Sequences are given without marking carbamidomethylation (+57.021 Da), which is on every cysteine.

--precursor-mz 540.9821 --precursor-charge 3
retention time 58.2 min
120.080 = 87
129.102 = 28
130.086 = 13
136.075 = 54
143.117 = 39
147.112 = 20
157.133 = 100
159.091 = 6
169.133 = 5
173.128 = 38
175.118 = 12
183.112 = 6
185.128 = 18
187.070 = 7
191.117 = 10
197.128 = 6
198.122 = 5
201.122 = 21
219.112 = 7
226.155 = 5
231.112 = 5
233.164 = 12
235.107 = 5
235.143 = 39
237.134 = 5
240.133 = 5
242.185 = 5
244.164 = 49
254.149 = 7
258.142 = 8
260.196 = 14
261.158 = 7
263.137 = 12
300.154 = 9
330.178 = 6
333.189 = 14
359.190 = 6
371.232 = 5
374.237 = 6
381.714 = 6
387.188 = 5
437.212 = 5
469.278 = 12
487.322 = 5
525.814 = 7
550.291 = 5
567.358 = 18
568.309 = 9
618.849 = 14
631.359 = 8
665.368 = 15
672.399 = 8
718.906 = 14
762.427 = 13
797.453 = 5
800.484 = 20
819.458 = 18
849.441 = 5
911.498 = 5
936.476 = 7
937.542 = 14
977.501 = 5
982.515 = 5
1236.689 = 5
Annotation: 147.11 (y1) | 260.20 (y2) | 800.48 (y7) | 937.54 (y8) | 469.28 (y8(2+)) | 525.81 (y9(2+)) | 1236.69 (y11) | 618.85 (y11(2+)) | 718.91 (y13(2+)) | 185.13 (b2) | 129.10 (y1-H2O) | 130.09 (y1-NH3) | 242.19 (y2-H2O) | 371.23 (y3-NH3) | 254.15 (b3-H2O) | 157.13 (a2) | 244.16 (a3) | 240.13 (internal SIG-H2O) | 258.14 (internal SIG) | 300.15 (internal IGE) | 387.19 (internal SIGE) | 437.21 (internal GELH)
Putative peptide: AISIGELHGLELQLK, very strong
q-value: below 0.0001 | Source protein: Selenoprotein O (PTTT1_LOCUS21082, A0A8J9TL41) | Precursor neutral mass: 1619.924 Da | Order not shown by the fragments: A1-I2, S3-I4, G5-E6, G9-Q13

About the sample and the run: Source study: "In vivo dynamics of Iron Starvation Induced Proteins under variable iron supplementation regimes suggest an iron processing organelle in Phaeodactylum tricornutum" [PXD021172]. Material from Phaeodactylum tricornutum was analysed. Sample details: material: cells. The enzyme used for digestion was trypsin. The spectra were recorded on Q Exactive Plus.